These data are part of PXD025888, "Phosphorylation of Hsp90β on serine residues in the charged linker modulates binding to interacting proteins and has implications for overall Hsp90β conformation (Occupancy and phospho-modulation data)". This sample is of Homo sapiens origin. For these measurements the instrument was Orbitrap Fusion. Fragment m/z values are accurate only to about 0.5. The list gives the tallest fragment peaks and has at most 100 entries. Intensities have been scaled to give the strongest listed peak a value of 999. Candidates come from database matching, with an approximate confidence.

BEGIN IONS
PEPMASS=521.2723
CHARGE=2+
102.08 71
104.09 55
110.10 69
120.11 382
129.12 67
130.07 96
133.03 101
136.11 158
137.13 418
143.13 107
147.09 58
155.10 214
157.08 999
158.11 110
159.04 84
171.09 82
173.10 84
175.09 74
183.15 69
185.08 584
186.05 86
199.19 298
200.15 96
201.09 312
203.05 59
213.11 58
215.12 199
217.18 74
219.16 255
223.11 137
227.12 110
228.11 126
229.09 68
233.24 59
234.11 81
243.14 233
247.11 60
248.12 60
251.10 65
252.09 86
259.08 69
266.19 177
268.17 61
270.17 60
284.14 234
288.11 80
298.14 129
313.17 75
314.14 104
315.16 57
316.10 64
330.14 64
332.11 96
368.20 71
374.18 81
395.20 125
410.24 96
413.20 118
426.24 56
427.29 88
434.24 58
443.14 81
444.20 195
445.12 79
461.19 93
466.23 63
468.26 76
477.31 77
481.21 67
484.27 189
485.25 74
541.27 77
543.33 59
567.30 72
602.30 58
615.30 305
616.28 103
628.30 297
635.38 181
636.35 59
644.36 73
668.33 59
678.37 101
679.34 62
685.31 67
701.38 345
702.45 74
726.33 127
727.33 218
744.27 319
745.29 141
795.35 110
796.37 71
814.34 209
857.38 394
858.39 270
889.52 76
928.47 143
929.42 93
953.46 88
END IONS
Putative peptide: ALLEMAEEK(+8) (prob. 99%)
Error: -0.3 ppm; Bonds covered: 7 of 8; From protein: Alpha-taxilin (TXLNA, P40222); Residues: 442-450; Organism: Homo sapiens; Order taken from the database: A1-L2
Fragment assignments:
104.09 → imm. M
137.13 → y1-H2O
155.10 → y1
157.08 → a2
185.08 → b2
270.17 → a3
284.14 → y2
298.14 → b3
395.20 → y3-H2O
413.20 → y3
427.29 → b4
466.23 → y4-H2O
484.27 → y4
485.25 → y4 isotope
615.30 → y5
616.28 → y5 isotope
726.33 → y6-H2O
744.27 → y6
745.29 → y6 isotope
857.38 → y7
858.39 → y7 isotope
953.46 → y8-NH3